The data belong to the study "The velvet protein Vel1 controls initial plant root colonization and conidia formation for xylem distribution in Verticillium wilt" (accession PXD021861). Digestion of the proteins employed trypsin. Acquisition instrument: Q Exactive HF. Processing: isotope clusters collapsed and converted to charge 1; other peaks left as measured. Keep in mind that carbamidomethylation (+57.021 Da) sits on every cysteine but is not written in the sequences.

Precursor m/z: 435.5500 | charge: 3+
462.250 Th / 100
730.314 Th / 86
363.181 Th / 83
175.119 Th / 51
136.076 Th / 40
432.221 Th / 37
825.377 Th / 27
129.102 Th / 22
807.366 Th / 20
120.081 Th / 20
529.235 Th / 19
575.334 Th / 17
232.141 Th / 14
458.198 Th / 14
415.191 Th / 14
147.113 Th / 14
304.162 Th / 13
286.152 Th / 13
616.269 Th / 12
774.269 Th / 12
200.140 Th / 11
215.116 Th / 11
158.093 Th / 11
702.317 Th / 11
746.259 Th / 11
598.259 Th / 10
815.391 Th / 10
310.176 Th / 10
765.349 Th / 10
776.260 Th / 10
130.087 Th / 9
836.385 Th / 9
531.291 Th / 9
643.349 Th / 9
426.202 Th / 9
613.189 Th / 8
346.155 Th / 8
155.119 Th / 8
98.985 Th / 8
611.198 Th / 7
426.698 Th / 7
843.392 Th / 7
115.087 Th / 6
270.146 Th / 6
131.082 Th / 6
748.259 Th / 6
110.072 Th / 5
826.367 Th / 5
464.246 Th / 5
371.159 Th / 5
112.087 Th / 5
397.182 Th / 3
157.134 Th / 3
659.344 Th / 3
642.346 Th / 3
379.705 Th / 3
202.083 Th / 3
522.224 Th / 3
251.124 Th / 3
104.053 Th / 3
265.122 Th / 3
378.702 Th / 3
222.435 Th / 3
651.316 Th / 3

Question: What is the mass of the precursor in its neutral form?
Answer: The value is 1303.628 Da, the product of (m/z − 1.00728) and 3.

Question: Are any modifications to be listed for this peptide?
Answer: Nope.

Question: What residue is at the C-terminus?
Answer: That is arginine (R).

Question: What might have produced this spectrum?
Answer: GRDEASNIVMGR
Estimated confidence: 99%

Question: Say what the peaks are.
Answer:
  104.053 immonium M
  112.087 immonium R-17
  158.093 y1-17
  175.119 y1
  202.083 internal-SN
  215.116 y2-17
  232.141 y2
  265.122 b5^2
  346.155 y3-17
  363.181 y3
  379.705 y7-18^2
  458.198 b4
  462.250 y4
  529.235 b5
  575.334 y5
  598.259 b6-18
  616.269 b6
  702.317 a7
  730.314 b7
  826.367 b8-17
  843.392 b8

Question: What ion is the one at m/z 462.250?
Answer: m/z: 462.250 | Ion: y4 | Description: the last 4 residues (VMGR), charge 1+

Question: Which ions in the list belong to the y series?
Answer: y1, y2, y3, y4 and y5.

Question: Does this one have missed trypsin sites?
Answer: Missed sites: 1, after R2.